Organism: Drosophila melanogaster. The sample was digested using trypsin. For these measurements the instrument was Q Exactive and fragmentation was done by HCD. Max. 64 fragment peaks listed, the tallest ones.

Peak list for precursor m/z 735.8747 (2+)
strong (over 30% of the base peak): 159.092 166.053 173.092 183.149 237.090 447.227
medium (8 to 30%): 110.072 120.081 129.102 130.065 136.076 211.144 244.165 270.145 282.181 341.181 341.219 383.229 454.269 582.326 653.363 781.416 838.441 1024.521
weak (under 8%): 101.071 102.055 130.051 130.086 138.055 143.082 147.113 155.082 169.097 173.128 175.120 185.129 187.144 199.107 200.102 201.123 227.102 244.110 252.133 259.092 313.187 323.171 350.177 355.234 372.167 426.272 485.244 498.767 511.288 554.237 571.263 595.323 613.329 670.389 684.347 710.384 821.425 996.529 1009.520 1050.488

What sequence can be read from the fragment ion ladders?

With m/z 735.8747 and charge 2+, the precursor has a neutral mass of 1469.735 Da.

Reading the y ions from the C-terminus, with water plus a proton (19.018) as the start:
y1 166.053: +147.035 = M(+15.99)
y2 237.090: +71.037 = A
y3 350.177: +113.087 = L/I
y4 447.227: +97.050 = P
Last y ion to whole peptide (MH+): 1023.52 = a stretch of undetermined residues

b ions in order from the N-terminus, measured from a proton (1.007):
b2 169.097: +168.090 = a gap consistent with A + P
b3 270.145: +101.048 = T
b4 341.181: +71.036 = A
b5 454.269: +113.088 = L/I
b6 582.326: +128.057 = Q
b7 653.363: +71.037 = A
b8 781.416: +128.053 = Q
b9 838.441: +57.025 = G
b10 1024.521: +186.080 = W

Putting the steps together: [168.090 Da]TALQAQGWPLAM(ox). This is not a full sequence. L is written for L/I.

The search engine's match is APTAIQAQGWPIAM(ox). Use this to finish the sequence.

AP weighs 168.090, for the gap of 168.090.
Total: 1469.734 Da calculated, 1469.735 Da from the precursor.

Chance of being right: 99%
Peaks accounted for: 101.07 (imm Q), 102.06 (y1-CH4SO), 159.09 (imm W), 166.05 (y1), 169.10 (b2), 173.09 (y2-CH4SO), 183.15 (internal PI-CO), 185.13 (internal AI), 199.11 (internal PT), 200.10 (internal QA), 211.14 (internal PI), 237.09 (y2), 244.11 (internal GW), 252.13 (b3-H2O), 270.15 (b3), 282.18 (internal PIA), 313.19 (a4), 323.17 (b4-H2O), 341.18 (b4), 350.18 (y3), 372.17 (internal QGW), 383.23 (y4-CH4SO), 426.27 (a5), 447.23 (y4), 454.27 (b5), 511.29 (internal PTAIQ), 582.33 (b6), 653.36 (b7), 781.42 (b8), 838.44 (b9), 996.53 (a10), 1024.52 (b10)